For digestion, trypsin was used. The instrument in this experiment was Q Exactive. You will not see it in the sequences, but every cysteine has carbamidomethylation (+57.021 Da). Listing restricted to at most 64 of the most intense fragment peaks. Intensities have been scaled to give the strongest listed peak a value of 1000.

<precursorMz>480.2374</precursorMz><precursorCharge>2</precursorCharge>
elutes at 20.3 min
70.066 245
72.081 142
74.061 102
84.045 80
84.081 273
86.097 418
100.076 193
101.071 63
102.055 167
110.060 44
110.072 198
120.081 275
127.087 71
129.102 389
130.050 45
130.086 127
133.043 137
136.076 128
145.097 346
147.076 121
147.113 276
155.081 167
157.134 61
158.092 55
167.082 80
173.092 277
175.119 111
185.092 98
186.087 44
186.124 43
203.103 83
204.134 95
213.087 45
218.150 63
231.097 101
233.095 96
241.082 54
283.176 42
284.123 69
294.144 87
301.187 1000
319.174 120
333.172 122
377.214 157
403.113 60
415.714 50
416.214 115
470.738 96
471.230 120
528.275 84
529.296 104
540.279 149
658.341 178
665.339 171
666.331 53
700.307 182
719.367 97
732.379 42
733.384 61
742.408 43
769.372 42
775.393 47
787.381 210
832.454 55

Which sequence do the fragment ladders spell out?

Since the precursor at m/z 480.2374 has charge 2+, its neutral mass is 958.460 Da.

y series, read from the C-terminus, beginning at water plus a proton (19.018):
y1 147.113: +128.095 = K
y2 204.134: +57.021 = G
y3 301.187: +97.053 = P
y4 416.214: +115.027 = D
y5 529.296: +113.082 = L/I
y6 658.341: +129.045 = E
y7 787.381: +129.040 = E
Spacing between the final y ion and MH+: 172.09 = a gap (could be A + T, in either order)

These singly charged ions give only part of the sequence: {172.09}EELDPGK. I and L are not distinguished.

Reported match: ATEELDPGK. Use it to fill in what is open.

The gap of 172.09 is AT, calculated 172.085.
Calculated mass 958.461 Da; observed 958.460 Da.

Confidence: high
Ion assignments: 301.187 [y3]; 86.097 [L/I immonium]; 129.102 [y1-H2O]; 145.097 [a2]; 173.092 [b2]; 147.113 [y1]; 84.081 [K-NH3 immonium]; 70.066 [P immonium]; 787.381 [y7]; 658.341 [y6]; 102.055 [E immonium]; 155.081 [b2-H2O]; 130.086 [y1-NH3]; 471.230 [parent-H2O++]; 416.214 [y4]; 529.296 [y5]; 74.061 [T immonium]; 231.097 [internal TE]; 185.092 [internal DP-CO]; 204.134 [y2]; 203.103 [internal TE-CO]; 84.045 [E-H2O immonium]; 284.123 [b3-H2O]; 213.087 [internal DP]; 186.124 [y2-H2O]; 283.176 [y3-H2O]; 769.372 [y7-H2O]